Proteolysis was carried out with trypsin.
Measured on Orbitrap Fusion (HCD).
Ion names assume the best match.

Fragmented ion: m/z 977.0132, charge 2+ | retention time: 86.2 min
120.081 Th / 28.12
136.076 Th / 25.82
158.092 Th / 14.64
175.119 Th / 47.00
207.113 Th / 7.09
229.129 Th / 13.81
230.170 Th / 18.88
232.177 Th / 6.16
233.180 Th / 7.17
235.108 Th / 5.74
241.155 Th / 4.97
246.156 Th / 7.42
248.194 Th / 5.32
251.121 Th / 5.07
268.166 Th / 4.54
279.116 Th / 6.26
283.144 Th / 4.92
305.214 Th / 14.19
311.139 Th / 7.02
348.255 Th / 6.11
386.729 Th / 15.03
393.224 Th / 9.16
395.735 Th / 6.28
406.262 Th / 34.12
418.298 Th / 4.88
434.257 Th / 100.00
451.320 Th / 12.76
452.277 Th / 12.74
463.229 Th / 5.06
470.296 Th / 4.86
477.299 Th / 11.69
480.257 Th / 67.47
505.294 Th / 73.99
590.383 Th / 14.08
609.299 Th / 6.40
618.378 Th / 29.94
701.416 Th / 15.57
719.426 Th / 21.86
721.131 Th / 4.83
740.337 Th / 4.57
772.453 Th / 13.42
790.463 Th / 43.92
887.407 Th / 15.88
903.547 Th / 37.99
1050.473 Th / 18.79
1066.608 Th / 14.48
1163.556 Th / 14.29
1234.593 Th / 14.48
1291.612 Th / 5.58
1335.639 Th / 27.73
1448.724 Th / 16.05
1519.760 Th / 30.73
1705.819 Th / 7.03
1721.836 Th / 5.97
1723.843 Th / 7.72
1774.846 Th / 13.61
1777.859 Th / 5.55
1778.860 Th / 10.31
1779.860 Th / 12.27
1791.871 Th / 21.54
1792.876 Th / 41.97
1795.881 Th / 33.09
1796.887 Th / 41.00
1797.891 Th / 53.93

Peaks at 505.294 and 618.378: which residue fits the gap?
Measured gap 113.084 versus residue mass 113.084: a match to leucine or isoleucine (L/I).

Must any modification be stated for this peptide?
Yes, as follows: a TMTpro tag on the N-terminus.

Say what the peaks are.
175.119 y1 +R
246.156 y2 +A
393.224 y3 +F
480.257 y4 +S
609.299 y5 +E
740.337 y6 +M
887.407 y7 +F
1050.473 y8 +Y
1163.556 y9 +L
1234.593 y10 +A
1335.639 y11 +T
1448.724 y12 +I
1519.760 y13 +A
434.257 b1 +[TMTpro]-E
505.294 b2 +A
618.378 b3 +I
719.426 b4 +T
790.463 b5 +A
903.547 b6 +L
1066.608 b7 +Y
158.092 y1-NH3
229.129 y2-NH3
463.229 y4-NH3
701.416 b4-H2O
772.453 b5-H2O
406.262 a1
477.299 a2
590.383 a3
207.113 int(SF-CO)
235.108 int(SF)
251.121 int(FM-CO)
279.116 int(FM)
283.144 int(YF-CO)
311.139 int(YF)
120.081 immonium F
136.076 immonium Y
305.214 tag ion

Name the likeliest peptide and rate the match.
1. [TMTpro]-EAITALYFMESFAR	near certain, 99%

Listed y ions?
y1, y2, y3, y4, y5, y6, y7, y8, y9, y10, y11, y12 and y13.

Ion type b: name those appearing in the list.
b1, b2, b3, b4, b5, b6 and b7.

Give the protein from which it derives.
Syntaxin binding protein 5L (Stxbp5l, D3ZU84), residues 829 to 842.

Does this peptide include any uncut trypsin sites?
None.